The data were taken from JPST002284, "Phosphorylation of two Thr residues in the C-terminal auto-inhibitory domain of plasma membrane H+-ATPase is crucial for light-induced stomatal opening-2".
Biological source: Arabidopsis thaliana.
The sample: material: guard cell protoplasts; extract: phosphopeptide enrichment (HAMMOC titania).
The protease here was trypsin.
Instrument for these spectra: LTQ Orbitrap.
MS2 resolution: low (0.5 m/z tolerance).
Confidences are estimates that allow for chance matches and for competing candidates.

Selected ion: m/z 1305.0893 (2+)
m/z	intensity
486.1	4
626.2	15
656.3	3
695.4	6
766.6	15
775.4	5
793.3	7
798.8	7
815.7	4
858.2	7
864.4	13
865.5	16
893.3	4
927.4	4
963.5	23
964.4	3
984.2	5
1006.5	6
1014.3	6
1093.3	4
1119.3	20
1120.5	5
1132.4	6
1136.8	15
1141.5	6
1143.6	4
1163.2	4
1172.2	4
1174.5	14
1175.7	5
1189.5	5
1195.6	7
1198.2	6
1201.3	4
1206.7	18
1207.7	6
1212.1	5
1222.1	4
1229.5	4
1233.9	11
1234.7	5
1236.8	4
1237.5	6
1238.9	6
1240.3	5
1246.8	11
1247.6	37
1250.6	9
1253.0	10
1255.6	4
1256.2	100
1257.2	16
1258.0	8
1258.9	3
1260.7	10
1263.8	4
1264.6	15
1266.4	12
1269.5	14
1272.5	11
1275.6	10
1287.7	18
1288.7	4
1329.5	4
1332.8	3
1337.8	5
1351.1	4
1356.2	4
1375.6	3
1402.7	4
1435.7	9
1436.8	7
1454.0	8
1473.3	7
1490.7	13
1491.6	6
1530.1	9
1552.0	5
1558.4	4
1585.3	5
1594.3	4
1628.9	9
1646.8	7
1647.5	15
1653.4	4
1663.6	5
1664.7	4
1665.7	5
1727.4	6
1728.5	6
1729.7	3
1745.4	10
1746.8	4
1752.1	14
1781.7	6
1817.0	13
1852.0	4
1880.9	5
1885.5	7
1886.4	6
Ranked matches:
1. LVDQC(cam)LESNDNSDGVVAS(ph)PALPTK	95%
Calculated monoisotopic mass: 2608.1728 Da; Matched intensity: 40%; Backbone bonds with an ion: 9 of 23; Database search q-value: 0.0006; Neutral mass: 2608.164 Da
Identified fragments: 626.2 -> y6; 793.3 -> y7; 864.4 -> y8; 963.5 -> y9; 1119.3 -> y11; 1435.7 -> y14; 1752.1 -> y17; 1880.9 -> y18; 1174.5 -> b10; 1375.6 -> b12; 1490.7 -> b13; 1817.0 -> b17; 695.4 -> y7-H3PO4; 775.4 -> y7-H2O; 766.6 -> y8-H3PO4; 865.5 -> y9-H3PO4; 1136.8 -> y12-H3PO4; 1337.8 -> y14-H3PO4; 927.4 -> b8-H2O; 1260.7 -> a11; 1256.2 -> p-H3PO4²⁺; 1175.7 -> b10+i; 1436.8 -> y14+i; 1491.6 -> b13+i